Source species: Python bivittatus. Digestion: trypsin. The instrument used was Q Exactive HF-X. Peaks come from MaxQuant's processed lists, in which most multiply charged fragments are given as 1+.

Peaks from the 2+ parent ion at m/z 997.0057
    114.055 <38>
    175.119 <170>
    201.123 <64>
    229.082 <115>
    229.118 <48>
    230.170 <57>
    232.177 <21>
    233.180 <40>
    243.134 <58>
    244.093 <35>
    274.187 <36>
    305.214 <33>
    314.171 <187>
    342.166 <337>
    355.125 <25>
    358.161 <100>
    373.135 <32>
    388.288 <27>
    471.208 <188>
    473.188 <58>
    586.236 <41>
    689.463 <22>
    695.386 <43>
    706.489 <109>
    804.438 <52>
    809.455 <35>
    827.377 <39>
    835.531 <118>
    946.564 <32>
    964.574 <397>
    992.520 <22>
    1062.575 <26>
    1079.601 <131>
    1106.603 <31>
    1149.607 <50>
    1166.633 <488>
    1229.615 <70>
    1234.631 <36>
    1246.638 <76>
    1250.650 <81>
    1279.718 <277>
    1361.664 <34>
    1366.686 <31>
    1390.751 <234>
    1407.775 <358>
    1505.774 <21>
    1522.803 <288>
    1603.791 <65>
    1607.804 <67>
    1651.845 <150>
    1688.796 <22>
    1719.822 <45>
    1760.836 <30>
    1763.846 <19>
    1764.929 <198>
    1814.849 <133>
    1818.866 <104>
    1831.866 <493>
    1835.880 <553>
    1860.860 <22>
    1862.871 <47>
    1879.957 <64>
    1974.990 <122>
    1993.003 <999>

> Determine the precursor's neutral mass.
1991.997 Da. Working: subtract the proton mass 1.00728 from the m/z, then multiply by 2.

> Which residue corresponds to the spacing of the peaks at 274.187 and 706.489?
gap=432.302; residue=lysine (K) with a TMTpro tag; residue mass=432.302

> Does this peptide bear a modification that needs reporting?
Yes, the following: acetylation on the N-terminus and a TMTpro tag on K12.

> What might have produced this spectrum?
(+42.01)-ADLEDQLSDEEK(+304.21)VR - 99%

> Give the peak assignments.
114.055 = b1, 175.119 = y1, 201.123 = int LS, 229.082 = b2, 229.118 = int DL, 243.134 = int LE, 244.093 = int DQ, 274.187 = y2, 305.214 = whole tag, 314.171 = a3, 342.166 = b3, 355.125 = int EDQ-H2O, 358.161 = int DLE, 373.135 = int EDQ, 471.208 = b4, 473.188 = int DLED, 586.236 = b5, 689.463 = y3-NH3, 695.386 = y9-H2O++, 706.489 = y3, 827.377 = b7, 835.531 = y4, 946.564 = y5-H2O, 964.574 = y5, 1062.575 = y6-NH3, 1079.601 = y6, 1149.607 = y7-NH3, 1166.633 = y7, 1279.718 = y8, 1390.751 = y9-NH3, 1407.775 = y9, 1505.774 = y10-NH3, 1522.803 = y10, 1651.845 = y11, 1719.822 = b12, 1764.929 = y12, 1879.957 = y13, 1993.003 = parent